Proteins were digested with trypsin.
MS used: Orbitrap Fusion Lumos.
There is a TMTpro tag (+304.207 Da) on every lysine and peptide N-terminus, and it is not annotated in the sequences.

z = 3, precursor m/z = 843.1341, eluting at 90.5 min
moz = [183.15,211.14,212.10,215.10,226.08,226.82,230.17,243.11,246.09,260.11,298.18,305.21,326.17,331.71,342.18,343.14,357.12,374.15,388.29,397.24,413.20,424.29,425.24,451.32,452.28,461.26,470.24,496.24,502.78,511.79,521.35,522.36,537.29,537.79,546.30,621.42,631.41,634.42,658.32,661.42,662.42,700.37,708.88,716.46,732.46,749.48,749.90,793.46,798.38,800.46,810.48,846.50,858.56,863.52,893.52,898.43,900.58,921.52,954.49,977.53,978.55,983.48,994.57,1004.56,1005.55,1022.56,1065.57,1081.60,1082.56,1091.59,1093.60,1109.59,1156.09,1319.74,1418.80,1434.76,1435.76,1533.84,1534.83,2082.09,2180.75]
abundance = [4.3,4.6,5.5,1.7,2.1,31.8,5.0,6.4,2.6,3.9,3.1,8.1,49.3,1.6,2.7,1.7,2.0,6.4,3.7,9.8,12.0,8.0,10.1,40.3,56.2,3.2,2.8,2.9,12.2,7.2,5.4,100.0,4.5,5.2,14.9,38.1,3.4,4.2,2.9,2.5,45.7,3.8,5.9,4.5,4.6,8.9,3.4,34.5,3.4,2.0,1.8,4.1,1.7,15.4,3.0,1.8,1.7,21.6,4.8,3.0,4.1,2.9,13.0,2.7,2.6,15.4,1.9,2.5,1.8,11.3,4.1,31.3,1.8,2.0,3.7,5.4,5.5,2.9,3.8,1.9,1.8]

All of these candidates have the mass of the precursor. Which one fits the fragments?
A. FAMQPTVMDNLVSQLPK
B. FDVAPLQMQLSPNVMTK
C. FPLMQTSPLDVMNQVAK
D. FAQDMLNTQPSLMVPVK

Candidate C.

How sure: 0.99
Peaks accounted for: [(183.15, "int PL-CO"), (211.14, "int PL"), (215.10, "int DV"), (243.11, "int NQ"), (246.09, "int MN"), (260.11, "int MQ"), (298.18, "int SPL"), (305.21, "intact tag"), (326.17, "int PLD"), (342.18, "int NQV"), (374.15, "int MNQ"), (413.20, "int SPLD"), (424.29, "a1"), (425.24, "int PLDV"), (451.32, "y1"), (452.28, "b1"), (470.24, "int PLMQ"), (522.36, "y2"), (621.42, "y3"), (634.42, "a3"), (658.32, "int PLMQTS"), (662.42, "b3"), (732.46, "y4-NH3"), (749.48, "y4"), (793.46, "b4"), (846.50, "y5-NH3"), (863.52, "y5"), (893.52, "a5"), (921.52, "b5"), (977.53, "y6-NH3"), (994.57, "y6"), (1004.56, "b6-H2O"), (1022.56, "b6"), (1081.60, "a7"), (1091.59, "b7-H2O"), (1109.59, "b7"), (1319.74, "b9"), (1418.80, "y10"), (1434.76, "b10"), (1435.76, "b10 isotope"), (1533.84, "b11"), (1534.83, "b11 isotope")]